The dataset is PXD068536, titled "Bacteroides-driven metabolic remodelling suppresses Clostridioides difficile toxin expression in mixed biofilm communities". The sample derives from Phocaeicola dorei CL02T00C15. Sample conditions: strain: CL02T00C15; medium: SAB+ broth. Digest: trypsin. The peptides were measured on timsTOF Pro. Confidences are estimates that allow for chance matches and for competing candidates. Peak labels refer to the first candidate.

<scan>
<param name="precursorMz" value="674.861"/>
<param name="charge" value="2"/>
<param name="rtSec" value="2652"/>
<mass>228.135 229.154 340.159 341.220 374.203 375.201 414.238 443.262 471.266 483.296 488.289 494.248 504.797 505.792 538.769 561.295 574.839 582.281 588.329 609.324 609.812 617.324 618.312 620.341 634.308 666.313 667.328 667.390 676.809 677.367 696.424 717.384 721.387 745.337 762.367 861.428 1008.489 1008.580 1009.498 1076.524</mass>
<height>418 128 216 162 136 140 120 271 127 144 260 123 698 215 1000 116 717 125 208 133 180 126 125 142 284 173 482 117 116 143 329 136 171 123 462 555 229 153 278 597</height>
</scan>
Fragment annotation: 634.308 is y(6); 762.367 is y(7) +Q; 861.428 is y(8) +V; 1008.489 is y(9) +F; 561.295 is y(10)^2 +L; 618.312 is y(11)^2 +N; 228.135 is b(2) +LN; 341.220 is b(3) +L; 488.289 is b(4) +F; 745.337 is y(7)-NH3; 609.812 is y(11)-NH3^2; 471.266 is b(4)-NH3; 375.201 is internal-NLF; 1009.498 is y(9) isotope
Rank 1: LNLFVQEVGSDK (confident, 99%)
Elemental formula: C60H97N15O20; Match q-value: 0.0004; Precursor neutral mass: 1347.707 Da; Stretches of unproven order: E7-K12